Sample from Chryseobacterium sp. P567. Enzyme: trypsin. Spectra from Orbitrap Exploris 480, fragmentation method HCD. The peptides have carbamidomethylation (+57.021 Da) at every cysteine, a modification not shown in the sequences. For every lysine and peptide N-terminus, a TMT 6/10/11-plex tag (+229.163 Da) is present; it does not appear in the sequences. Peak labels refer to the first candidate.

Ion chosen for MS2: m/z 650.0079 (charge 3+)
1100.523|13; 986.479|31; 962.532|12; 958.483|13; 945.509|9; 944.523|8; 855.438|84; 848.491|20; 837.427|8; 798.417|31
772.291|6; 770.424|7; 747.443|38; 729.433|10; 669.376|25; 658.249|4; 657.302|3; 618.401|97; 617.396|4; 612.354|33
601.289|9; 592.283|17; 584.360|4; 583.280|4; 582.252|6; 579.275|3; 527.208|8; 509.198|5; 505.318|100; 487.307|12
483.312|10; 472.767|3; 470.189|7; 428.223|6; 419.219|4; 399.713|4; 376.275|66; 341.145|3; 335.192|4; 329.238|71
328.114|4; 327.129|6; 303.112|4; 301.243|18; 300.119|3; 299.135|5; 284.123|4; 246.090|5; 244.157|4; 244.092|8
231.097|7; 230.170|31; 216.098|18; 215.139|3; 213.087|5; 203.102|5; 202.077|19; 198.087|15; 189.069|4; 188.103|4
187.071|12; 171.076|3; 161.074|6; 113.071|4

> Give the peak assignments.
y1 = 376.28, y2 = 505.32, y3 = 618.40, y4 = 747.44, y5 = 848.49, y6 = 962.53, b1 = 329.24, b3 = 483.31, b4 = 612.35, b5 = 669.38, b6 = 798.42, b7 = 855.44, b8 = 986.48, b9 = 1100.52, y2-H2O = 487.31, y2-H2O 2+ = 244.16, y4-H2O = 729.43, y6-H2O = 944.52, y6-NH3 = 945.51, y6-H2O 2+ = 472.77, b7-H2O = 837.43, a1 = 301.24, a4 = 584.36, a6 = 770.42, a8 = 958.48, GM-CO internal = 161.07, GE internal = 187.07, NT-CO internal = 188.10, GM internal = 189.07, NT-H2O internal = 198.09, TE-CO internal = 203.10, TE-H2O internal = 213.09, NT internal = 216.10, TE internal = 231.10, GEG internal = 244.09, MN internal = 246.09, PGE internal = 284.12, GMN internal = 303.11, PGEG internal = 341.15, PGEGE internal = 470.19, PGEGEG internal = 527.21, whole tag = 230.17

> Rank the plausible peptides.
VPGEGEGMNTELEK (confidence 0.99)

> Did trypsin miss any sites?
No missed sites.

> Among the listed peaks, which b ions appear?
b1, b3, b4, b5, b6, b7, b8 and b9.